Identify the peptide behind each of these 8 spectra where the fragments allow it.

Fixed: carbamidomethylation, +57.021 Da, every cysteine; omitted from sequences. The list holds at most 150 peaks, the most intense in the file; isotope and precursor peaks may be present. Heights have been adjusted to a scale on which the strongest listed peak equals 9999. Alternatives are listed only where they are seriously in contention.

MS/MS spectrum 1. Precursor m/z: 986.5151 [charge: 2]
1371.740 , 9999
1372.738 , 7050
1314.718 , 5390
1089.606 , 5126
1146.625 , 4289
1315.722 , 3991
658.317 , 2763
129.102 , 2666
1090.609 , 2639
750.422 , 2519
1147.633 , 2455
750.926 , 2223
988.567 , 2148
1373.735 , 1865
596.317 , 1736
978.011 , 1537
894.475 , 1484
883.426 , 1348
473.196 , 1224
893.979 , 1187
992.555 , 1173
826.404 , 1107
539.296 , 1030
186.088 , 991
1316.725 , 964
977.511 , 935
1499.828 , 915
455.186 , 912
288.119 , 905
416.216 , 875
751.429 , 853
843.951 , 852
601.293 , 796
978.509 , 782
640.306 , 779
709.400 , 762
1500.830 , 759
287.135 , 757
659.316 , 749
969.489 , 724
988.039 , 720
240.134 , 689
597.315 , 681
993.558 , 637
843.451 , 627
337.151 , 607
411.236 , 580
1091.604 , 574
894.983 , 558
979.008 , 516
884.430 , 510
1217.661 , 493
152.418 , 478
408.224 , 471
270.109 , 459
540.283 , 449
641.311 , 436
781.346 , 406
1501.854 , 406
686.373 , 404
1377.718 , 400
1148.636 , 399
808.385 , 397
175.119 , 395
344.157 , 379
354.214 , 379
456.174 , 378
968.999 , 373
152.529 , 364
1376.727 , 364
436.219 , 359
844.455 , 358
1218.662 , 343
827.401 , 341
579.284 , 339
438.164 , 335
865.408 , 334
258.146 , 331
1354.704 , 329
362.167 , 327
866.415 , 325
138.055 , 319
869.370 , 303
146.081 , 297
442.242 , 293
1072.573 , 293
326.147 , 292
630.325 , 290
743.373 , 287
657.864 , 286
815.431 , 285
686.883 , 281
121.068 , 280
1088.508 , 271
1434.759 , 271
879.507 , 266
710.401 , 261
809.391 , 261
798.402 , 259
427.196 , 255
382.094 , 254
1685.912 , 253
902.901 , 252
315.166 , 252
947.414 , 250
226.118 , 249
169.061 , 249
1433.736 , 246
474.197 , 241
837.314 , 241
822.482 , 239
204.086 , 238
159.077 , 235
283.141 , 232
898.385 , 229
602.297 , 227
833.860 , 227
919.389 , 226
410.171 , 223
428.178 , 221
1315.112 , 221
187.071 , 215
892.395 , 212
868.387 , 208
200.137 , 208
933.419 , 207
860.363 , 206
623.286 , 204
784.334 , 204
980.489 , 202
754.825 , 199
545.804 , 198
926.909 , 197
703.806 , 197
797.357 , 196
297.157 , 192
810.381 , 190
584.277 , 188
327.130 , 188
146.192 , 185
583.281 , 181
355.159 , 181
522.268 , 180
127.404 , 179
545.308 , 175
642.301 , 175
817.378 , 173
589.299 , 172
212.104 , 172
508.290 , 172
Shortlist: {"GQTGEKGPAGPP[Oxidation]GLLGPP[Oxidation]GPR": "fair, 70%"}
Assigned peaks: 159.077: int TG; 169.061: b2-NH3; 175.119: y1; 186.088: b2; 187.071: int GE; 226.118: int GPA; 240.134: int EK-H2O; 258.146: int EK; 270.109: b3-NH3; 283.141: int GPAG; 287.135: b3; 288.119: int TGE; 297.157: int GEK-H2O; 315.166: int GEK; 326.147: b4-H2O; 327.130: b4-NH3; 344.157: b4; 354.214: int KGPA; 416.216: int TGEK; 436.219: int PAGPP[Oxidation]; 442.242: y4; 455.186: b5-H2O; 456.174: b5-NH3; 473.196: b5; 474.197: b5+i; 522.268: y5-NH3; 539.296: y5; 545.308: y11^2; 579.284: y6-NH3; 583.281: b6-H2O; 596.317: y6; 597.315: y6+i; 601.293: b6; 602.297: b6+i; 630.325: a7; 640.306: b7-H2O; 641.311: b7-H2O+i; 657.864: y14^2; 658.317: b7; 659.316: b7+i; 686.373: y15^2; 709.400: y7; 710.401: y7+i; 750.422: y16^2; 750.926: y16^2+i; 751.429: y16^2+2i; 808.385: b9-H2O; 809.391: b9-H2O+i; 822.482: y8; 826.404: b9; 827.401: b9+i; 843.451: y18^2; 843.951: y18^2+i; 844.455: y18^2+2i; 865.408: b10-H2O; 866.415: b10-H2O+i; 879.507: y9; 883.426: b10; 884.430: b10+i; 893.979: y19^2; 894.475: y19^2+i; 894.983: y19^2+2i; 977.511: prec-H2O^2; 978.011: prec-NH3^2; 978.509: prec-NH3^2+i; 979.008: prec-NH3^2+2i; 980.489: b11; 992.555: y10; 993.558: y10+i; 1072.573: y11-NH3; 1089.606: y11; 1090.609: y11+i; 1091.604: y11+2i; 1146.625: y12; 1147.633: y12+i; 1148.636: y12+2i; 1217.661: y13; 1218.662: y13+i; 1314.718: y14; 1315.722: y14+i; 1316.725: y14+2i; 1354.704: y15-NH3; 1371.740: y15; 1372.738: y15+i; 1373.735: y15+2i; 1376.727: b15; 1433.736: b16; 1499.828: y16; 1500.830: y16+i; 1685.912: y18

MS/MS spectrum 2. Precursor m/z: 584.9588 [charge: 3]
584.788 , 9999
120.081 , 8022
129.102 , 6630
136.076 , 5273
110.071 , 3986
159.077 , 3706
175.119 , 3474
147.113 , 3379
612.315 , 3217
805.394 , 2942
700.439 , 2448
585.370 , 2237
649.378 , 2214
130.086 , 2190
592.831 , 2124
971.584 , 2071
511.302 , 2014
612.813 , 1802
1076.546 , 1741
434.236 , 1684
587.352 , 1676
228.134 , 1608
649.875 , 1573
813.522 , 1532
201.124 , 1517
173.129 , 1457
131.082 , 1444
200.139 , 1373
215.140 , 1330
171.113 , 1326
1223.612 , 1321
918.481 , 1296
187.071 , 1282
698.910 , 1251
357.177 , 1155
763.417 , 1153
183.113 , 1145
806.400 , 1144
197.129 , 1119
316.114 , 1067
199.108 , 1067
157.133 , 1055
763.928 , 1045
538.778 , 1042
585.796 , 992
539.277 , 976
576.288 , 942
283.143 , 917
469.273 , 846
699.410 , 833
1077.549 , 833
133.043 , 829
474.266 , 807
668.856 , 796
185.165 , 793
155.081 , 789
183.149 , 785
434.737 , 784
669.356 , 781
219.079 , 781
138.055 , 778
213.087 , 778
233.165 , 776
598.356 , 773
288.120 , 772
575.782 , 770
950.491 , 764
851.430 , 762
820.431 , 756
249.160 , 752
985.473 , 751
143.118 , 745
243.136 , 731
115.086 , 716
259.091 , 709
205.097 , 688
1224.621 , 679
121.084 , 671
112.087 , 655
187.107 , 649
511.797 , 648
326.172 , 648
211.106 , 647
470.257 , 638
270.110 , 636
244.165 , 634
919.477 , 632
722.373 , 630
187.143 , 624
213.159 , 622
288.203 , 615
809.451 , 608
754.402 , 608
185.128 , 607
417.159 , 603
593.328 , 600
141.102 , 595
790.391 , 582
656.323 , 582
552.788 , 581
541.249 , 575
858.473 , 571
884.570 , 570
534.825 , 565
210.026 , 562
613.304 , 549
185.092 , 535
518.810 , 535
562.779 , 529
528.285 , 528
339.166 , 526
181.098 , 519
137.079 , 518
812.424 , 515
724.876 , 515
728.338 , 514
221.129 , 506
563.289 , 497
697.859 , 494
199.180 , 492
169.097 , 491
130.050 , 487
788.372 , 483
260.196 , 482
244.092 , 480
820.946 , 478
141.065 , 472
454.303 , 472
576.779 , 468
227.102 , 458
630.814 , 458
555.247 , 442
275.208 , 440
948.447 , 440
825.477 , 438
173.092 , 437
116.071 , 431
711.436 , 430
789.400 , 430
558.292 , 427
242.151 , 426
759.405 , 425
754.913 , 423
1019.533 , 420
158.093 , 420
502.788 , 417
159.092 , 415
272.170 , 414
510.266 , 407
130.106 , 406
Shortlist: {"TGEEIFGTIGM[Oxidation]RP[Oxidation]NAK": "fair, 70%"}
Assigned peaks: 112.087: imm(R-NH3); 120.081: imm(F); 121.084: imm(F)+i; 129.102: y1-H2O; 130.086: y1-NH3; 130.106: y1-H2O+i; 131.082: a2; 141.065: b2-H2O; 147.113: y1; 159.077: b2; 200.139: y2-H2O; 201.124: y2-NH3; 270.110: b3-H2O; 288.120: b3; 316.114: int GEE; 417.159: b4; 510.266: y9^2; 538.778: y10^2; 539.277: y10^2+i; 612.315: y11^2; 612.813: y11^2+i; 668.856: y12^2; 669.356: y12^2+i; 724.876: y13-NH3^2; 788.372: y7-NH3; 805.394: y7; 806.400: y7+i; 918.481: y8; 919.477: y8+i; 948.447: b9; 1019.533: y9; 1076.546: y10; 1077.549: y10+i; 1223.612: y11; 1224.621: y11+i

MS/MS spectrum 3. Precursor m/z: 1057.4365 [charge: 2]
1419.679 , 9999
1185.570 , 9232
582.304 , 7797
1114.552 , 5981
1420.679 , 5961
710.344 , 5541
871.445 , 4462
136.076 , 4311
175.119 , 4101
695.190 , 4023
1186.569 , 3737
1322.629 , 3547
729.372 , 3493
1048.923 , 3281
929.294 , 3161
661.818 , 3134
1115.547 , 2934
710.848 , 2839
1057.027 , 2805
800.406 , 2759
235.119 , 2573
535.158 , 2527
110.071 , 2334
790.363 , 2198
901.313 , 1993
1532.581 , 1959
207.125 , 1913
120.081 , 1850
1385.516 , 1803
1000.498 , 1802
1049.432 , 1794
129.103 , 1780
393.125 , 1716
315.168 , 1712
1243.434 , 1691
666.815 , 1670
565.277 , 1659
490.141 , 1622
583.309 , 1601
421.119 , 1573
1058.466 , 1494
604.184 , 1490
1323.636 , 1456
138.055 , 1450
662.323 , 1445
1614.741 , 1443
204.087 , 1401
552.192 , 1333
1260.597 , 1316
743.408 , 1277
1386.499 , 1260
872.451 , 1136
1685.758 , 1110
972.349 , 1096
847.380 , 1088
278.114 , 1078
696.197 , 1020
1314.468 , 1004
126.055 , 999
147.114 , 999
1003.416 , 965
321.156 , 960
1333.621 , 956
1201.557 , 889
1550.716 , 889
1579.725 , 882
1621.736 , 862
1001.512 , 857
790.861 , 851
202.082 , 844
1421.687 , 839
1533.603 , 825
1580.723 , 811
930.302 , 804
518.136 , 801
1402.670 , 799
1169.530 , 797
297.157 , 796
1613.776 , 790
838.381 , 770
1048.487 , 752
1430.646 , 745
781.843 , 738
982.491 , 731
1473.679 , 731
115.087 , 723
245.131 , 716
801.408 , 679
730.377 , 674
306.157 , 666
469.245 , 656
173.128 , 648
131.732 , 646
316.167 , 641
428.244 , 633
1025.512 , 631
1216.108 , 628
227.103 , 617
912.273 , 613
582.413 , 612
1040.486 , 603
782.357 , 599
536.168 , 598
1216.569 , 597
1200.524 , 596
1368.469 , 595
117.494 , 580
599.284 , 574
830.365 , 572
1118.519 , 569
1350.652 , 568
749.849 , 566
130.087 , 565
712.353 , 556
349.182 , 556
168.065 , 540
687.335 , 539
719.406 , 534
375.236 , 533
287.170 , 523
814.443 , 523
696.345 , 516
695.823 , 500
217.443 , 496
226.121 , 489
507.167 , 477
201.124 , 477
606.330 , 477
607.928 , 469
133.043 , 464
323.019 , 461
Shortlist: {"CN[Ammonia-loss]YNCPHANEAAFPFYR": "fair, 70%"}
Assigned peaks: 110.071: imm(H); 120.081: imm(F); 133.043: a1; 136.076: imm(Y); 175.119: y1; 207.125: int PH-CO; 235.119: int PH; 245.131: int FP; 278.114: int YN; 306.157: int PHA; 316.167: int AFP; 321.156: y2-NH3; 393.125: a3; 421.119: b3; 507.167: a4; 518.136: b4-NH3; 535.158: b4; 565.277: y4-NH3; 582.304: y4; 583.309: y4+i; 661.818: y11^2; 662.323: y11^2+i; 695.190: b5; 696.197: b5+i; 710.344: y12^2; 710.848: y12^2+i; 712.353: y5-NH3; 729.372: y5; 730.377: y5+i; 781.843: y13-NH3^2; 790.363: y13^2; 790.861: y13^2+i; 800.406: y6; 801.408: y6+i; 838.381: y14-H2O^2; 847.380: y14^2; 871.445: y7; 872.451: y7+i; 901.313: a7; 912.273: b7-NH3; 929.294: b7; 930.302: b7+i; 982.491: y8-H2O; 1000.498: y8; 1048.923: prec-NH3^2; 1049.432: prec-NH3^2+i; 1185.570: y10; 1186.569: y10+i; 1243.434: b10; 1314.468: b11; 1322.629: y11; 1323.636: y11+i; 1368.469: b12-NH3; 1385.516: b12; 1402.670: y12-NH3; 1419.679: y12; 1420.679: y12+i; 1421.687: y12+2i; 1532.581: b13; 1579.725: y13; 1580.723: y13+i

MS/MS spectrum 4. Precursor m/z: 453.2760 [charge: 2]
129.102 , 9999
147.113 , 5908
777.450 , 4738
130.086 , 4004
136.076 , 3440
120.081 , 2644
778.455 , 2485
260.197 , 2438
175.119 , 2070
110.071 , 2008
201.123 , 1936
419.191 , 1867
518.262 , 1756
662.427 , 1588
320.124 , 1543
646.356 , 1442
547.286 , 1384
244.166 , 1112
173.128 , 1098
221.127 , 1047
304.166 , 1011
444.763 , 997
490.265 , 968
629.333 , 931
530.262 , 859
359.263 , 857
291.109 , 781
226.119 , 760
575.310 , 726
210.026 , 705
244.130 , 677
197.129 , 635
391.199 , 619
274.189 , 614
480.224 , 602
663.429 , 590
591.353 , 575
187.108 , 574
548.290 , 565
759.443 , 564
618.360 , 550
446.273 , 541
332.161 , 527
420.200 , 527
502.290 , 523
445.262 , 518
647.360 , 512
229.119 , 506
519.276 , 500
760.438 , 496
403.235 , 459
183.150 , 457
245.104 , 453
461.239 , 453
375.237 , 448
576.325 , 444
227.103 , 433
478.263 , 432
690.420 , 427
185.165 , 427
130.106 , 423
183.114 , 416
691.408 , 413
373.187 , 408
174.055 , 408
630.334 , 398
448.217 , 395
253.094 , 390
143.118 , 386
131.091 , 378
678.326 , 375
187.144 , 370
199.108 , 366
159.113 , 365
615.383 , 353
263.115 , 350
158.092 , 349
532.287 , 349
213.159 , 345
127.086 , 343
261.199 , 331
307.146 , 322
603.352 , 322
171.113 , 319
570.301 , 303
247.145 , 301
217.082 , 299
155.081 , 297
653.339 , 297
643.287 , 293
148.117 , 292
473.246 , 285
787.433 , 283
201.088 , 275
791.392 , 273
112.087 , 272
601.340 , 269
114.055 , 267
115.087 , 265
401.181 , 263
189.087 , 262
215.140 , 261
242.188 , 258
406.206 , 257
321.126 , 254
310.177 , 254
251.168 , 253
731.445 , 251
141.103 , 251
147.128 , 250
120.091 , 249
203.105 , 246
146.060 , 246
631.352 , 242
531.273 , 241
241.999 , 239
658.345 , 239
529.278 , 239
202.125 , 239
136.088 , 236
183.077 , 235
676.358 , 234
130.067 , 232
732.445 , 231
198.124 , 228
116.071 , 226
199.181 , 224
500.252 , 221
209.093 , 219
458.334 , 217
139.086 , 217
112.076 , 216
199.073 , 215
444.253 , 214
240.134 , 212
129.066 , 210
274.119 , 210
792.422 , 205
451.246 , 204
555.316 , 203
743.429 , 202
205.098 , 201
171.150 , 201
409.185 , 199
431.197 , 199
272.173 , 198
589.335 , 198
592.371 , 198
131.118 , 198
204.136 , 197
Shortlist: {"KSVLW[Dioxidation]LK": "good, 90%"}
Mods: dioxidation on W5
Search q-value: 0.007
Assigned peaks: 129.102: y1-H2O; 130.086: y1-NH3; 130.106: y1-H2O+i; 131.091: y1-NH3+i; 147.113: y1; 148.117: y1+i; 198.124: b2-H2O; 199.108: b2-NH3; 242.188: y2-H2O; 260.197: y2; 261.199: y2+i; 444.763: prec-NH3^2; 445.262: prec-NH3^2+i; 461.239: y3-NH3; 478.263: y3; 518.262: int SVLW[Dioxidation]; 591.353: y4; 618.360: a5; 629.333: b5-NH3; 630.334: b5-NH3+i; 646.356: b5; 647.360: b5+i; 690.420: y5; 731.445: a6; 732.445: a6+i; 759.443: b6; 777.450: y6; 778.455: y6+i

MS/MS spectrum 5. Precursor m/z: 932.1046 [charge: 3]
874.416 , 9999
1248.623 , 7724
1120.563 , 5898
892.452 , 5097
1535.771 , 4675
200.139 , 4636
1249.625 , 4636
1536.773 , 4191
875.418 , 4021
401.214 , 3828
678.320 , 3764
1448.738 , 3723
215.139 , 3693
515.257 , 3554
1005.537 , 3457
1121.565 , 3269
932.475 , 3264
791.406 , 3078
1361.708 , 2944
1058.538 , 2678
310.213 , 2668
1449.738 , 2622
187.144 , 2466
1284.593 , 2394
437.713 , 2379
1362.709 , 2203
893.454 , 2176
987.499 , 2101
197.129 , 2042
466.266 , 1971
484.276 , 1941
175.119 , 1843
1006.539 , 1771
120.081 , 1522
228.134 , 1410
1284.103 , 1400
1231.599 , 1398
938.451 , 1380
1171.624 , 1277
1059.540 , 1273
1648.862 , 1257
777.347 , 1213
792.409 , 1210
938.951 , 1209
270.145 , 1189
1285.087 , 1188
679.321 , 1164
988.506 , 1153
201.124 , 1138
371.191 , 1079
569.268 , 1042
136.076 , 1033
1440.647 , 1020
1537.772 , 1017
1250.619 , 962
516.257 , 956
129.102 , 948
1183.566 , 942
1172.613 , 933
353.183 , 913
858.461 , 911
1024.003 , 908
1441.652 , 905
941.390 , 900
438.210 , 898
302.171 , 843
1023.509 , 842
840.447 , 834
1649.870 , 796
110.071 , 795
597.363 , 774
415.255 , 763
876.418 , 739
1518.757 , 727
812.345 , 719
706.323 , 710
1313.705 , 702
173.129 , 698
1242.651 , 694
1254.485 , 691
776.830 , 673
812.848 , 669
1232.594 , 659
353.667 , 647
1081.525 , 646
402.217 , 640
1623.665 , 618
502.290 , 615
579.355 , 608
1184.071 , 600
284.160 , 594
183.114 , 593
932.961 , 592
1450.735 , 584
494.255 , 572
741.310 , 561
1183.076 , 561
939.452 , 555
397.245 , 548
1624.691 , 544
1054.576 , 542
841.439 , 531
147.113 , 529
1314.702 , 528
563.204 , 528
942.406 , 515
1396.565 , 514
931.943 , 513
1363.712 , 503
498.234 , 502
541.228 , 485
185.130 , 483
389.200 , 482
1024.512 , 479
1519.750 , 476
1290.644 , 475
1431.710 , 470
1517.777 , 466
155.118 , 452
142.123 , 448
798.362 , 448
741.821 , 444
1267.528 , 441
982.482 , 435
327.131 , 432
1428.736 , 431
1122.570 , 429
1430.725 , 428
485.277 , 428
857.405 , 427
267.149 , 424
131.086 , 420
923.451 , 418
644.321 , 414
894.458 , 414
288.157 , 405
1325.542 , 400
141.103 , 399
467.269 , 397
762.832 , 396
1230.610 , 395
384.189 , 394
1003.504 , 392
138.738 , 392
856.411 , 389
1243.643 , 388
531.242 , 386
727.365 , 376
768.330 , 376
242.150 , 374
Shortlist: {"NISDGFDGIPDNVDAALALPAHSYSGR with a sodium ion in place of a proton (+21.982 Da) (unlocalised)": "good, 90%"}
Assigned peaks: 110.071: imm(H); 120.081: imm(F); 136.076: imm(Y); 175.119: y1; 200.139: a2; 228.134: b2; 353.667: y6^2; 371.191: int DAAL; 437.713: y8^2; 438.210: y8^2+i; 494.255: y9^2; 563.204: int PD[Cation:Na]NVD; 569.268: y5; 706.323: y6; 856.411: y8-H2O; 874.416: y8; 875.418: y8+i; 876.418: y8+2i; 938.451: y18^2; 938.951: y18^2+i; 939.452: y18^2+2i; 987.499: y9; 988.506: y9+i; 1023.509: y20^2; 1024.003: y20^2+i; 1024.512: y20^2+2i; 1058.538: y10; 1059.540: y10+i; 1171.624: y11; 1183.076: y23^2; 1242.651: y12; 1267.528: b12; 1284.103: y25^2; 1313.705: y13; 1314.702: y13+i; 1428.736: y14

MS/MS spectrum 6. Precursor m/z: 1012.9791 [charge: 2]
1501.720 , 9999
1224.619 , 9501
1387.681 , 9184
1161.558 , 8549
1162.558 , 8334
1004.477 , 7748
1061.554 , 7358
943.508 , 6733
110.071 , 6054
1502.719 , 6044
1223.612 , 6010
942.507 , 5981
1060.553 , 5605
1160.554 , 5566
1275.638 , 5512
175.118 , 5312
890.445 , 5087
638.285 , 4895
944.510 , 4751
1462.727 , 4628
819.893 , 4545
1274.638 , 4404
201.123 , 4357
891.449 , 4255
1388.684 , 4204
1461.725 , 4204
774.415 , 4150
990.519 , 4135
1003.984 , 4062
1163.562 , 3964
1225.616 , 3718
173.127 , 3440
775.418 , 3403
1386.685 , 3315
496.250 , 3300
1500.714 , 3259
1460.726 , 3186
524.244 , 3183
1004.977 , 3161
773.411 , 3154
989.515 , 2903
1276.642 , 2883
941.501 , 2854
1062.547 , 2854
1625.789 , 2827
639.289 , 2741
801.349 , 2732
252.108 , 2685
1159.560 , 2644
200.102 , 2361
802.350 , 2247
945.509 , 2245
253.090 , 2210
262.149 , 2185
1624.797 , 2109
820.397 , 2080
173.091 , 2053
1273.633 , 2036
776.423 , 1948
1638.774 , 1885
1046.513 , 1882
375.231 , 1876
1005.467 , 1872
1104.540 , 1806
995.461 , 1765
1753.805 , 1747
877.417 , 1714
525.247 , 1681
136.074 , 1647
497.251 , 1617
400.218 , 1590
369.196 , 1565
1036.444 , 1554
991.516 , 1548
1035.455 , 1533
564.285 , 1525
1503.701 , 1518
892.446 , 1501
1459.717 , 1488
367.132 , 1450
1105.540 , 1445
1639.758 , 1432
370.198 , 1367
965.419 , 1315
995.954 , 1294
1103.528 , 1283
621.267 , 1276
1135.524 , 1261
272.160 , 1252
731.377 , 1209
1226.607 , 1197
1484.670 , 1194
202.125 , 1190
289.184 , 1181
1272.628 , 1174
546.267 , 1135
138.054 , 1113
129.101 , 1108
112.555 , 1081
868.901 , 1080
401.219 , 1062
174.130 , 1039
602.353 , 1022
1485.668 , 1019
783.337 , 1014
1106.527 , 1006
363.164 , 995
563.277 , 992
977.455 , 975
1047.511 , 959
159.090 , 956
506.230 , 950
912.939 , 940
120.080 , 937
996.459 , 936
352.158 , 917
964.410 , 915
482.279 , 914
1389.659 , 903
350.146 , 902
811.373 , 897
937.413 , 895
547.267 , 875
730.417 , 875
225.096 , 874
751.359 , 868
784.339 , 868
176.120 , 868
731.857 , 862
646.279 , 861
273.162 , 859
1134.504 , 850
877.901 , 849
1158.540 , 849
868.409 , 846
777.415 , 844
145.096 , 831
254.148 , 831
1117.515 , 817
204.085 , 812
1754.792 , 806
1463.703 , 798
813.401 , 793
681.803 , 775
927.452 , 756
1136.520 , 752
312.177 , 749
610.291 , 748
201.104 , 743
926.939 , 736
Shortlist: none found

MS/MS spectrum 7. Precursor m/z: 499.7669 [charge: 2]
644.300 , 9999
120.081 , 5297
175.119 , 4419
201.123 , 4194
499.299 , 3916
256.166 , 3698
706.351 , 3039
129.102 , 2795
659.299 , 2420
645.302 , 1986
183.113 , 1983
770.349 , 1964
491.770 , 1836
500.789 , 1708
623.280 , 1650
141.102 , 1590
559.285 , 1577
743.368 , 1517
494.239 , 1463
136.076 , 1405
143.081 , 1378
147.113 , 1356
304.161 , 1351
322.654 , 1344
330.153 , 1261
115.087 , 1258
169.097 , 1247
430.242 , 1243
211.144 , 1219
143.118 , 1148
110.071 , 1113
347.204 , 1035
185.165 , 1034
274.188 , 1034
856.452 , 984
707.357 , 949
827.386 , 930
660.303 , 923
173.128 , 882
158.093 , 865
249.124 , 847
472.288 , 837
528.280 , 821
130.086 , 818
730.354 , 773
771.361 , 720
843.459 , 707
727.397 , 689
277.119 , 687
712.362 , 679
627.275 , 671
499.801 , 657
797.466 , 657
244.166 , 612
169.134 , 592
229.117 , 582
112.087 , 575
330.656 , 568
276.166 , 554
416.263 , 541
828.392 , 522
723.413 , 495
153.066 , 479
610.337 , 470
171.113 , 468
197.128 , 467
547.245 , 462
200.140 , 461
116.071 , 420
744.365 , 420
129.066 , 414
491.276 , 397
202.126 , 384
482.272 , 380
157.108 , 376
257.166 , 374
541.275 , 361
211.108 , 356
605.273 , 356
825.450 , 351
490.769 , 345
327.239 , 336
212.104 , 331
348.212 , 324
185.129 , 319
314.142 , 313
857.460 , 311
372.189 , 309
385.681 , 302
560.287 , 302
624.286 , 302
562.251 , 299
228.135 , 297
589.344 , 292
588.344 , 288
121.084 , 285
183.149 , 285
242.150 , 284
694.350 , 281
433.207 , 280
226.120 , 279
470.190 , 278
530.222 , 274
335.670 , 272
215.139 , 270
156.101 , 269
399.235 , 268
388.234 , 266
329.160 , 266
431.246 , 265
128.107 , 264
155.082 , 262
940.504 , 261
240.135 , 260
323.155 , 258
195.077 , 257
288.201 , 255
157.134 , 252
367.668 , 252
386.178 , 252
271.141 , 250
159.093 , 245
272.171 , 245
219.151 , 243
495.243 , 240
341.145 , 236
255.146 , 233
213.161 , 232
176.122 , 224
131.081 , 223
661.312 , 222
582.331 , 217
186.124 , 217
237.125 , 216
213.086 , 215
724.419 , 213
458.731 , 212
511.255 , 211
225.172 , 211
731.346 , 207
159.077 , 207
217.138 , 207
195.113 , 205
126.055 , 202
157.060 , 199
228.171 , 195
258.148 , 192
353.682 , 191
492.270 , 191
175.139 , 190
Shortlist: {"AALVPNEER": "firm, 99%"}
Mods: none
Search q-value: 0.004
Assigned peaks: 112.087: imm(R-NH3); 115.087: a2; 143.081: b2; 157.108: y1-H2O; 158.093: y1-NH3; 175.119: y1; 176.122: y1+i; 228.171: a3; 256.166: b3; 304.161: y2; 314.142: y5-NH3^2; 322.654: y5^2; 323.155: y5^2+i; 341.145: int PNE; 372.189: y6^2; 433.207: y3; 470.190: int PNEE; 530.222: y4-NH3; 547.245: y4; 627.275: y5-NH3; 644.300: y5; 645.302: y5+i; 743.368: y6; 744.365: y6+i; 856.452: y7; 857.460: y7+i

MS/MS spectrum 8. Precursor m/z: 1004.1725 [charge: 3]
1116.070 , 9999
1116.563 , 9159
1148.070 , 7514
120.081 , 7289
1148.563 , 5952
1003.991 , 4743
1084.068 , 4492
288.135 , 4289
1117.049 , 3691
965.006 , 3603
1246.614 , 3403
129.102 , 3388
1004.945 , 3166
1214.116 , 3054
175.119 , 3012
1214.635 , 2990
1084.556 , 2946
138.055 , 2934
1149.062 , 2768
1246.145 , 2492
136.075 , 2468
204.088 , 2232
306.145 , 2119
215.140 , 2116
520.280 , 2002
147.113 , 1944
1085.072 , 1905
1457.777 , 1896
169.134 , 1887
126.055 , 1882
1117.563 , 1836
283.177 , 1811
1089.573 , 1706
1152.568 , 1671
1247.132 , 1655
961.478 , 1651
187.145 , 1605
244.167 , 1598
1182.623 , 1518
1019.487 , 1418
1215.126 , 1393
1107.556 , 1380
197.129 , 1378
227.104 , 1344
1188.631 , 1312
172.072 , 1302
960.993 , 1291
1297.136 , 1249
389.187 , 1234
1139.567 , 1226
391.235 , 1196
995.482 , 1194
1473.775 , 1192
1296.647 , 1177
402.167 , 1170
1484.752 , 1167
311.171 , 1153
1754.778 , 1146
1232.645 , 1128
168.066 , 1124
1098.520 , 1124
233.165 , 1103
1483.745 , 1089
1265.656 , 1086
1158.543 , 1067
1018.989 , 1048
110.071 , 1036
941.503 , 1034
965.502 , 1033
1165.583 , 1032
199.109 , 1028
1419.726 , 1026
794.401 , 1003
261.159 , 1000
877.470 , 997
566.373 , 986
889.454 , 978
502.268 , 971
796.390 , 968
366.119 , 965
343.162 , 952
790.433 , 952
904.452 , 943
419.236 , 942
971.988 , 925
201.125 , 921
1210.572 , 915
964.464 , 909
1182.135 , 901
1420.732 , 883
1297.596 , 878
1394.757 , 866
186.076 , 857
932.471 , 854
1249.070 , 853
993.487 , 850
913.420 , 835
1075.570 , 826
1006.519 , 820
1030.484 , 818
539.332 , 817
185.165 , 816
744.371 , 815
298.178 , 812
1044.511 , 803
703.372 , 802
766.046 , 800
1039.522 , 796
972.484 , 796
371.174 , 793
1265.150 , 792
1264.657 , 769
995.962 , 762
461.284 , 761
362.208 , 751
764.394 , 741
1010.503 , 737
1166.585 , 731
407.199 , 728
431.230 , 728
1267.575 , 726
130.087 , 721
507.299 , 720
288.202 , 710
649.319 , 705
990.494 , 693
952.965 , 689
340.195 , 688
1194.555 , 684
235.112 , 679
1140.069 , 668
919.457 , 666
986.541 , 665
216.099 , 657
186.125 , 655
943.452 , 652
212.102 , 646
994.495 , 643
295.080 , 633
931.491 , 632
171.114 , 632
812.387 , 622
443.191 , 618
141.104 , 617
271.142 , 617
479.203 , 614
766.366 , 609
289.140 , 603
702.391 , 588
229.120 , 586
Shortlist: {"ASFITPVPGGVGPMTVAM[Dioxidation]LM[Oxidation]QSTVESAKR": "speculative, 35%"}
Assigned peaks: 120.081: imm(F); 175.119: y1; 212.102: int PGG; 271.142: int GGVG; 288.135: b3-H2O; 289.140: b3-H2O+i; 298.178: int TPV; 306.145: b3; 311.171: int VPGG; 362.208: int FIT; 389.187: int LM[Oxidation]Q; 391.235: a4; 419.236: b4; 461.284: y4; 502.268: b5-H2O; 520.280: b5; 790.433: y7; 877.470: y8; 932.471: y17-CH4SO^2; 964.464: y17^2; 1116.070: y22-CH4SO^2; 1116.563: y22-CH4SO^2+i; 1139.567: y22-NH3^2; 1140.069: y22-NH3^2+i; 1148.070: y22^2; 1148.563: y22^2+i; 1149.062: y22^2+2i; 1152.568: y10; 1214.116: y24-CH4SO^2; 1246.145: y24^2; 1296.647: y25^2

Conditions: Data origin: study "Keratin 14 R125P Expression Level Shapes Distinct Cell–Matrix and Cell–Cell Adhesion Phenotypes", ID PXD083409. Source species: Homo sapiens. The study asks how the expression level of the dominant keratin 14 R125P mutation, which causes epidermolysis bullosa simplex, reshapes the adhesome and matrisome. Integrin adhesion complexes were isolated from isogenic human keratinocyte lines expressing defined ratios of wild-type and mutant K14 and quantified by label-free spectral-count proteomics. Cells grown 72 h, crosslinked with DTBP, lysed in RIPA, cell bodies washed off, adhesion complexes scraped, acetone-precipitated, in-gel trypsin digested; nanoLC-MS/MS (UltiMate 3000, Q Exactive HF, 60 min gradient), Mascot/Scaffold spectral counting. The sample: material: integrin adhesion complexes from keratinocytes; time: 72 h culture; extract: DTBP-crosslinked integrin adhesion complex isolation, in-gel trypsin digestion. The sample was digested using trypsin. Instrument | Q Exactive HF.